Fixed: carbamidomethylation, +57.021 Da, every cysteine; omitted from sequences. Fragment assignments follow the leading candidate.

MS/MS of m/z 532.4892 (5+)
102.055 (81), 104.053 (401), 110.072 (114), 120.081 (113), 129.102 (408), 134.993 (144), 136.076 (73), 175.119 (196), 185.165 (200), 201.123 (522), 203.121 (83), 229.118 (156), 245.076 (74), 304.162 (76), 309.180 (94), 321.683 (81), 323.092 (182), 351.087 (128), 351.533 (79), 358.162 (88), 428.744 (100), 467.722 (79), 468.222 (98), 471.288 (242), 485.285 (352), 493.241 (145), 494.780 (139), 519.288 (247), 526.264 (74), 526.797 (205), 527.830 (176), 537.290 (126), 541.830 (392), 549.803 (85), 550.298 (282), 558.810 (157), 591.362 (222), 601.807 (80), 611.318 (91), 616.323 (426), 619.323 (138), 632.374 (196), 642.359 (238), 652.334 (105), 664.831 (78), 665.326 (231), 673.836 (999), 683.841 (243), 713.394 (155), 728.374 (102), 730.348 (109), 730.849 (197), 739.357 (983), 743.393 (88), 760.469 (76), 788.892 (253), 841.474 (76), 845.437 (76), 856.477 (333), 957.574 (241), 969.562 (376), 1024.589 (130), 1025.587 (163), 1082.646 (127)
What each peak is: {"y1": 175.119, "y2": 304.162, "y4": 519.288, "y5": 632.374, "y6": 760.469, "y8++": 494.780, "y9++": 558.810, "y10++": 616.323, "y11++": 673.836, "y12++": 739.357, "y12+++": 493.241, "y13++": 788.892, "y13+++": 526.264, "y14++": 845.437, "b7": 856.477, "b7++": 428.744, "b8": 969.562, "b8++": 485.285, "b9": 1082.646, "b9++": 541.830, "b10++": 591.362, "y9-H2O++": 549.803, "y9-NH3++": 550.298, "y11-H2O++": 664.831, "y11-NH3++": 665.326, "y12-H2O++": 730.348, "y12-NH3++": 730.849, "int LS": 201.123, "int ED": 245.076, "int LED": 358.162, "Imm-E": 102.055, "Imm-M": 104.053}
Top hit: IKKLEDEILVMDDQNNKLSKER - 99%
Formula: C113H196N32O39S
Precursor mass error: +1.4 ppm
Bonds covered: 13 of 21
Protein match: Myosin-11 (MYH11, P35749)
Protein positions: 980-1001
Protein's organism: Homo sapiens
Stretches of unproven order: I1-E7, S19-K20

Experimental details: This one is from Homo sapiens. Deep proteome mapping of normal healthy human ureter tissue. Whole-tissue protein extract was prefractionated by OFFGel isoelectric focusing into 12 fractions, each digested and analysed separately, and the resulting proteome was compared qualitatively with urine, urinary exosome, kidney, bladder and prostate databases. Experimental condition: run type: fraction series; material: ureter tissue; clinical group: healthy; extract: whole tissue protein extract, OFFGel isoelectric focusing prefractionation, tryptic digest; method: Q Exactive, 120 min reversed-phase gradient, DDA; fraction: OFFGel fraction 3. Protease used: trypsin. Fragmentation method: HCD.